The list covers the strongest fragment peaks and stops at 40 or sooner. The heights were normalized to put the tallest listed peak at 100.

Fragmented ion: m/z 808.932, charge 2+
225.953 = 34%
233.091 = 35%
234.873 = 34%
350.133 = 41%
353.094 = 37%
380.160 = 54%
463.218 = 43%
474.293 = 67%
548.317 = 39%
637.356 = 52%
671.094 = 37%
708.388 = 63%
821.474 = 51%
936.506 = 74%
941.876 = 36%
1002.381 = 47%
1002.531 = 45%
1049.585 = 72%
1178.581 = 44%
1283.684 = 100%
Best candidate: AVYSFLDLAYDVLK, probability 0.99
Mods: none
Monoisotopic mass: 1615.8498 Da
Explained intensity: 56%
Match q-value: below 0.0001
From protein: HTH HARE-type domain-containing protein (CT1399, Q8KCL6)
Protein positions: 2-15
Species: Chlorobaculum tepidum
Measured neutral mass: 1615.849 Da
Ions assigned:
* 1283.684 = y11
* 936.506 = y8
* 1049.585 = y9
* 474.293 = y4
* 708.388 = y6
* 637.356 = y5
* 821.474 = y7
* 463.218 = internal SFLD
* 350.133 = internal AYD

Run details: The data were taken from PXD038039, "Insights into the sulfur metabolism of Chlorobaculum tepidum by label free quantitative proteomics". Source organism: Chlorobaculum tepidum TLS. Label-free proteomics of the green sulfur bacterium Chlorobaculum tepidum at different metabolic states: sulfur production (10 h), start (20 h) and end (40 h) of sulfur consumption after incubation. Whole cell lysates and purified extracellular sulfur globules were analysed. Proteins were proteolysed with trypsin. Fragmentation mode: HCD.